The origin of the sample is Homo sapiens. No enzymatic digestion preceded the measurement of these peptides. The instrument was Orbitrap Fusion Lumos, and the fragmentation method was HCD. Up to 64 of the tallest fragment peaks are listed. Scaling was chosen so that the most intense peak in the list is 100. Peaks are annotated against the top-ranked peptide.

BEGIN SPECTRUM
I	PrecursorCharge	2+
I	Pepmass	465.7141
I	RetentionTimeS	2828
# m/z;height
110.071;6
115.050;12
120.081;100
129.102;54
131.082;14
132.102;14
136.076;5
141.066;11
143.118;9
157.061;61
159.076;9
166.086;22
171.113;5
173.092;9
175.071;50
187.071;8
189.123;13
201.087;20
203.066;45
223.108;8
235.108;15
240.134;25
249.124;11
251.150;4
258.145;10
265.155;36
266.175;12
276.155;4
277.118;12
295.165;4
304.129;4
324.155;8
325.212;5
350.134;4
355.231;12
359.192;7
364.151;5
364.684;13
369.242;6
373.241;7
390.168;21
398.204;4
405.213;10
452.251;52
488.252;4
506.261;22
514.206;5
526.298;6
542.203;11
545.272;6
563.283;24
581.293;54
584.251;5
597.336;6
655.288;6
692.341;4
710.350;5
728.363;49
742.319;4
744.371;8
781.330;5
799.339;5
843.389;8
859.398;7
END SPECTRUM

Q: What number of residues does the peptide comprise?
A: Residue count: 8.

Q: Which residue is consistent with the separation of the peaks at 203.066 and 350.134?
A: The residue mass of phenylalanine (F) is 147.068, which matches the gap of 147.068.

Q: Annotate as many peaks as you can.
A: y1 at 166.09; y2 at 223.11; y3 at 324.16; y4 at 452.25; y5 at 581.29; y6 at 728.36; y6^2+ at 364.68; y7 at 843.39; b2 at 203.07; b3 at 350.13; y5-H2O at 563.28; y6-H2O at 710.35; a2 at 175.07; int. TG-CO at 131.08; int. TG-H2O at 141.07; int. TG at 159.08; int. EK-H2O at 240.13; int. FE-CO at 249.12; int. EK at 258.15; int. FE at 277.12; int. EKT at 359.19; int. FEK at 405.21; int. FEKT at 506.26; Imm-F at 120.08

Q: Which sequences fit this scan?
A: {"SDFEKTGF": "99%"}
Probable co-eluting peptide: ADM(ox)AHISGL, 2+, precursor 465.72. Ions: y1 at 132.10; b2 at 187.07; y2 at 189.12; y3 at 276.16; y5 at 526.30; b5 at 542.20; y6 at 597.34; b6 at 655.29; b7 at 742.32; y7 at 744.37; b8 at 799.34; y8 at 859.40